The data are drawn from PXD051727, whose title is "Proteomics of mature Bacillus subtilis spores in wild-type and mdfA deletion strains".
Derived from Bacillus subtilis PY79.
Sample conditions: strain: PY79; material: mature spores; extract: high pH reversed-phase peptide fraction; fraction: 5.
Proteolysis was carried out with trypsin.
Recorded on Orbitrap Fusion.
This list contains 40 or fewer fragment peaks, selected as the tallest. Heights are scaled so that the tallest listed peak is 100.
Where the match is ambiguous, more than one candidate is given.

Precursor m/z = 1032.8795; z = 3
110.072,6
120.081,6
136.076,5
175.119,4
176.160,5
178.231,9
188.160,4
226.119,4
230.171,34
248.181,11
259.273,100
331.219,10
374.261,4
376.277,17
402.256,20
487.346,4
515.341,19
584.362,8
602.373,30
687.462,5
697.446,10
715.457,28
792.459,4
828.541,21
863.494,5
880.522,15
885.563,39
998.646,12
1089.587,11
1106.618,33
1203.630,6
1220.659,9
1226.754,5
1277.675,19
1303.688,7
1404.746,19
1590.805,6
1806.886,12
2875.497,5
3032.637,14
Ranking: {"[+229.1629]-TAISLLGLLDSEADTM[+15.9949]NPEANYRK[+229.1629]": "99%"}
PTMs: a TMT 6/10/11-plex tag on the N-terminus, oxidation on M16 and a TMT 6/10/11-plex tag on K24
Theoretical neutral mass: 3095.6215 Da
Precursor error: -1.5 ppm
Share of listed intensity explained: 67%
Bonds covered: 13 of 23
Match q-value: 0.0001
Protein match: Citrate synthase 2 (citZ, P39120)
Order taken from the database: L9-D10, S11-M16, P18-E19, A20-R23
Assigned peaks: 136.076 [imm. Y] | 230.171 [cleaved tag] | 331.219 [b1] | 374.261 [a2] | 376.277 [y1] | 402.256 [b2] | 487.346 [a3] | 515.341 [b3] | 584.362 [b4-18] | 602.373 [b4] | 687.462 [a5] | 697.446 [b5-18] | 715.457 [b5] | 792.459 [y4-17] | 828.541 [b6] | 863.494 [y5-17] | 880.522 [y5] | 885.563 [b7] | 998.646 [b8] | 1089.587 [y7-17] | 1106.618 [y7] | 1203.630 [y8-17] | 1220.659 [y8] | 1226.754 [b10] | 1404.746 [y10-64] | 1590.805 [y12-64] | 1806.886 [y14-64]